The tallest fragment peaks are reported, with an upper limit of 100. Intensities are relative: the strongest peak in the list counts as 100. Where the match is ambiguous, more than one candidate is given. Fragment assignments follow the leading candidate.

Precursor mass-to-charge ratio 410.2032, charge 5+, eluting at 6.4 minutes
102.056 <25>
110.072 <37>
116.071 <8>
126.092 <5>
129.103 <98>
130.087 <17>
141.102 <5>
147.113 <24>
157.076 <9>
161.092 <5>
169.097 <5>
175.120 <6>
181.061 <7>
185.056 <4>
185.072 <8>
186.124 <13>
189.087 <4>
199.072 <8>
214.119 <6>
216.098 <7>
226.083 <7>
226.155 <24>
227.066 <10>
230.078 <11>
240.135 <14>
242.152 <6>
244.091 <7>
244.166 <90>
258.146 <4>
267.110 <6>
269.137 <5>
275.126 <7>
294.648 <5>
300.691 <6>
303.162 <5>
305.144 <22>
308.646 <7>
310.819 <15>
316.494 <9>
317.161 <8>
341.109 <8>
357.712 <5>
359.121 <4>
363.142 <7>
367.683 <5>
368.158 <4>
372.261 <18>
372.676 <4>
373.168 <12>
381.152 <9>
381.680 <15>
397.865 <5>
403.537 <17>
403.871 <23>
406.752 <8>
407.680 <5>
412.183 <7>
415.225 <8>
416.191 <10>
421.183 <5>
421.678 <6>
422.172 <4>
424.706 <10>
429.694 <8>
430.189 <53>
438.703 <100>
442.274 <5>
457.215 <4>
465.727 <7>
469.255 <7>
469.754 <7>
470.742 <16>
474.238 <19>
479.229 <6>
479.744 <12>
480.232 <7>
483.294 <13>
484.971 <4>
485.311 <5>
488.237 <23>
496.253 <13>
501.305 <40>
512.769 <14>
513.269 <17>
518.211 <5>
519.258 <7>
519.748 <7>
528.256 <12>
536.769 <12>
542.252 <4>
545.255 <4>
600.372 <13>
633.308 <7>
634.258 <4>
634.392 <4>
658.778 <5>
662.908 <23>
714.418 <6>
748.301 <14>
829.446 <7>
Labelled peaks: [(102.056, "immonium E"), (110.072, "immonium H"), (129.103, "y1-H2O"), (130.087, "y1-NH3"), (147.113, "y1"), (186.124, "int(NV-CO)"), (214.119, "int(NV)"), (216.098, "int(EN-CO)"), (226.083, "int(EN-H2O)"), (226.155, "y2-H2O"), (230.078, "int(DN)"), (240.135, "int(EK-H2O)"), (242.152, "y4-H2O^2"), (244.091, "int(EN)"), (244.166, "y2"), (258.146, "int(EK)"), (267.110, "int(EH)"), (275.126, "int(HH)"), (300.691, "y5^2"), (308.646, "b5-NH3^2"), (317.161, "b5^2"), (341.109, "int(NED-H2O)"), (357.712, "y6^2"), (359.121, "int(NED)"), (363.142, "int(HEN-H2O)"), (368.158, "int(TEH)"), (372.261, "y3"), (372.676, "b6-H2O^2"), (373.168, "b6-NH3^2"), (381.152, "int(HEN)"), (381.680, "b6^2"), (415.225, "y7^2"), (429.694, "b7-H2O^2"), (430.189, "b7-NH3^2"), (438.703, "b7^2"), (470.742, "y8-H2O^2"), (479.229, "b4-NH3"), (479.744, "y8^2"), (483.294, "y4-H2O"), (488.237, "b8^2"), (496.253, "b4"), (501.305, "y4"), (518.211, "int(HHEN)"), (528.256, "y9-NH3^2"), (536.769, "y9^2"), (545.255, "b9^2"), (600.372, "y5"), (633.308, "b5"), (658.778, "b11-NH3^2"), (714.418, "y6"), (829.446, "y7")]
Candidates:
1. KTEHHENVNEDNVEKPK (0.99)
Calculated monoisotopic mass: 2045.9766 Da
Precursor mass error: +1.4 ppm
Intensity explained: 68%
Cleavages seen: 13 of 16
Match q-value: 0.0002
Protein: Plasmodium RESA N-terminal domain-containing protein (PF3D7_0936800, Q8I2F2)
Protein positions: 281-297
Precursor neutral mass: 2045.980 Da
Order not shown by the fragments: K1-H4

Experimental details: The sample originates from Plasmodium falciparum 3D7. Experimental condition: strain: 3D7; material: gametocytes; extract: acid-extracted histones, in-gel digest. The peptides result from digestion with trypsin. The instrument used was Q Exactive Plus.